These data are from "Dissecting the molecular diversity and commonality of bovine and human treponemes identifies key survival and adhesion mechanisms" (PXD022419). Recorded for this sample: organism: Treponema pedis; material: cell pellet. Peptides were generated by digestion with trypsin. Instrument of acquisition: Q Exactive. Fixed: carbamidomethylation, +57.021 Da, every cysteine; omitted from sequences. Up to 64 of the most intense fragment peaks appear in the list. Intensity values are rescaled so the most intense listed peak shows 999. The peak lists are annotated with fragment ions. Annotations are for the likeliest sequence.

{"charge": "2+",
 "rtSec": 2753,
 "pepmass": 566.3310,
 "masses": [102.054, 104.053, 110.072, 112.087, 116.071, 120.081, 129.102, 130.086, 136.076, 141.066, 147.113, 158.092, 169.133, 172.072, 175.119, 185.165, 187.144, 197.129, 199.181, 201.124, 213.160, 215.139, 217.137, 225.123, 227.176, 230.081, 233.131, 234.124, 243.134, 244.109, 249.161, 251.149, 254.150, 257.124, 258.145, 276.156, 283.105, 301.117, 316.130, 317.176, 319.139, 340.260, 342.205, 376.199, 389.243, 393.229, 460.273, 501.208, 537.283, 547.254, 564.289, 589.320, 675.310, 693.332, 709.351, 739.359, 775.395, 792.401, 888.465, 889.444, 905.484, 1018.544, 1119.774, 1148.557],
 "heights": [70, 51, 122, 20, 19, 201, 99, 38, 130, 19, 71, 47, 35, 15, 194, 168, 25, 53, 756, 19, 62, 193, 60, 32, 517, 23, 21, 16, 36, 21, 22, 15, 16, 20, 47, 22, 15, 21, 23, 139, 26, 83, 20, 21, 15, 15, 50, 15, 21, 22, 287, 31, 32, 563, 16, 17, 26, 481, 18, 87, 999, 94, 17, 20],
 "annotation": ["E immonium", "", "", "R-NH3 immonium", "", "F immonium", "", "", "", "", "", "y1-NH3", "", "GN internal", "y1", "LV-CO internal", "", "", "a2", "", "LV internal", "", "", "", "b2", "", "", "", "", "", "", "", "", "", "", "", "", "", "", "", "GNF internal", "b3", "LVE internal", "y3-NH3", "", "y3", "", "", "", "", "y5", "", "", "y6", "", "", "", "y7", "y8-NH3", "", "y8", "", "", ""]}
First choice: IILVEGNFAR
Conf.: 0.99
PTMs: none
Formula: C52H86N14O14
Theoretical neutral mass: 1130.6448 Da
Precursor mass error: +2.3 ppm
Backbone bonds with an ion: 6 of 9
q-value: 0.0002
From protein: Uncharacterized protein (TPE_0884, S5ZTA8)
Order not fixed by the main ion series: G6-N7, F8-A9
Probably mixed in: ELGGWEALEK [z=2] - y1 (147.113), b2 (243.134), y2 (276.156), y3 (389.243), y5 (589.320), y6 (775.395), y8 (889.444)